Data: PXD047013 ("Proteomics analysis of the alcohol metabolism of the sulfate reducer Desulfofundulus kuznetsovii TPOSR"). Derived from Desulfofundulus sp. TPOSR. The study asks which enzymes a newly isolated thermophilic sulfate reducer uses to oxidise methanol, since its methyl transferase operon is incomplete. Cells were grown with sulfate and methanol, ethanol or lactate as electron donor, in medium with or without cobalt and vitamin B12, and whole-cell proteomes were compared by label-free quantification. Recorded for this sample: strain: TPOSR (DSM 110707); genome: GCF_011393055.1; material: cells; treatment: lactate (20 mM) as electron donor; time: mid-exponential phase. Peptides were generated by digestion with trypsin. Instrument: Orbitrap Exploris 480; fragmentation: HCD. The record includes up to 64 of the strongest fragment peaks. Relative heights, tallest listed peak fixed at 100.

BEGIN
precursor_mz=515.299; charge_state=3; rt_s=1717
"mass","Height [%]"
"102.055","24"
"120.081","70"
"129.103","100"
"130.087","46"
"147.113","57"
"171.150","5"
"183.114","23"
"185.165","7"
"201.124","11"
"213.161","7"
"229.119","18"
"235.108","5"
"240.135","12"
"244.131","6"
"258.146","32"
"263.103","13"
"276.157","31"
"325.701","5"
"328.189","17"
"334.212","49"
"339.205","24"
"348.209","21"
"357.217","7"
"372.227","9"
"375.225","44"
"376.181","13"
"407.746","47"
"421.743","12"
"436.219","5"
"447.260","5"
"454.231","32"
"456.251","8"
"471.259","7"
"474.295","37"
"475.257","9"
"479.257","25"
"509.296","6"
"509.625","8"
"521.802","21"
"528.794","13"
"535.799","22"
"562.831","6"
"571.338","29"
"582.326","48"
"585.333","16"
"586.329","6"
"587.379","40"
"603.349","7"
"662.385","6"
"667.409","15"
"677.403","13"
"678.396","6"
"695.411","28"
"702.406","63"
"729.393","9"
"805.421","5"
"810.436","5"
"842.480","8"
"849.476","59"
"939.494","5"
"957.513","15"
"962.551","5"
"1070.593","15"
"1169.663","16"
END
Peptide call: (-18.01)-EVKDKIFDLVVEK 0.65
Observed mass: 1542.875 Da
Fragment annotation: 102.055 -> imm(E), 120.081 -> imm(F), 129.103 -> y1-18, 130.087 -> y1-17, 147.113 -> y1, 183.114 -> a2, 185.165 -> LV-28 internal, 201.124 -> DL-28 internal, 213.161 -> LV internal, 229.119 -> DL internal, 235.108 -> FD-28 internal, 244.131 -> KD internal, 258.146 -> y2-18, 263.103 -> FD internal, 276.157 -> y2, 328.189 -> DLV internal, 339.205 -> b3, 348.209 -> b6^2+, 357.217 -> y3-18, 372.227 -> KDK internal, 375.225 -> y3, 421.743 -> b7^2+, 436.219 -> b4-18, 454.231 -> b4, 474.295 -> y4, 475.257 -> FDLV internal, 479.257 -> b8^2+, 509.296 -> p-18^3+, 509.625 -> p-17^3+, 535.799 -> b9^2+, 582.326 -> b5, 585.333 -> b10^2+, 587.379 -> y5, 603.349 -> y10^2+, 677.403 -> b6-18, 695.411 -> b6, 702.406 -> y6, 842.480 -> b7, 849.476 -> y7, 939.494 -> b8-18, 957.513 -> b8, 962.551 -> y8, 1070.593 -> b9, 1169.663 -> b10